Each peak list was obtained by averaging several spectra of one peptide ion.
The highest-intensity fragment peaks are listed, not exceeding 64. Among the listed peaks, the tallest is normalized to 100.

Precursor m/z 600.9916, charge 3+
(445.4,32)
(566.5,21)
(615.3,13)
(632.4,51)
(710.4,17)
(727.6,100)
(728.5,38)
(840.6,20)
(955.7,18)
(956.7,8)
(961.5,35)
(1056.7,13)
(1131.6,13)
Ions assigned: {"727.6": "y7", "840.6": "y8", "955.7": "y9", "1056.7": "y10", "632.4": "b5", "961.5": "b8", "1131.6": "b10", "566.5": "b10^2+", "710.4": "y7-17", "615.3": "b5-17", "728.5": "y7 iso1", "956.7": "y9 iso1"}
Putative peptide: NHHNELTDLGIIPSLK
Posterior probability: 90%
Modifications: none
Chemical formula: C79H129N23O25
Theoretical neutral mass: 1799.9530 Da
Backbone bonds with an ion: 6 of 15

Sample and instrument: Biological source: Zea mays. Acquired with HCD fragmentation. MS2 resolution: low (0.5 m/z tolerance).